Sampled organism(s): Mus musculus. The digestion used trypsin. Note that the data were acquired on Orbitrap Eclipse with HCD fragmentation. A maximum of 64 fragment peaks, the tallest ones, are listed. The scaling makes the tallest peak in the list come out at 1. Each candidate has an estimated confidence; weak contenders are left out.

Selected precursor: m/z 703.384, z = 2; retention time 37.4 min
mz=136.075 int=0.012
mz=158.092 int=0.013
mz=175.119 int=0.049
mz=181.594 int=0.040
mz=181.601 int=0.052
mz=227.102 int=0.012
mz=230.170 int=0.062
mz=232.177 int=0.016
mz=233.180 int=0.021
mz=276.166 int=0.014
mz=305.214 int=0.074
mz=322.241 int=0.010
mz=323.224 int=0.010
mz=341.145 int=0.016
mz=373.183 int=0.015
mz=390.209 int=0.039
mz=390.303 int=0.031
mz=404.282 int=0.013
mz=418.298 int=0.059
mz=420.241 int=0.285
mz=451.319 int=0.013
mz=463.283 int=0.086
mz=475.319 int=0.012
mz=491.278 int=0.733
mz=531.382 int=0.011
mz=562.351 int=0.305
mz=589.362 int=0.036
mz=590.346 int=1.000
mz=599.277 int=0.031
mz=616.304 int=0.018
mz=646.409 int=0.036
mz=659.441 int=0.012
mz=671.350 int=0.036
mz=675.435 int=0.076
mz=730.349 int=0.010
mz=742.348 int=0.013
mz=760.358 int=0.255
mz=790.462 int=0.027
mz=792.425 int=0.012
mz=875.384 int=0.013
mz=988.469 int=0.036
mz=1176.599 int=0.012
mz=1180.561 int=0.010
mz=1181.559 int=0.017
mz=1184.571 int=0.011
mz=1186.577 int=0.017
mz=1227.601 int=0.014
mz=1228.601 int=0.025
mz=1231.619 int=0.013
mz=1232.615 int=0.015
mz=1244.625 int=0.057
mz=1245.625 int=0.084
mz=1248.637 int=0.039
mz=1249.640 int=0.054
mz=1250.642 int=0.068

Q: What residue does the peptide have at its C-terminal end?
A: R, arginine.

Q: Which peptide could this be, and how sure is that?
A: (tmtpro)-ILDGSPENTR
Conf.: almost certain, 99%

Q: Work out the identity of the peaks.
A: 175.119 is y1; 276.166 is y2; 390.209 is y3; 616.304 is y5; 760.358 is y7; 875.384 is y8; 988.469 is y9; 418.298 is b1; 531.382 is b2; 646.409 is b3; 790.462 is b5; 158.092 is y1-17; 373.183 is y3-17; 599.277 is y5-17; 742.348 is y7-18; 390.303 is a1; 305.214 is tag ion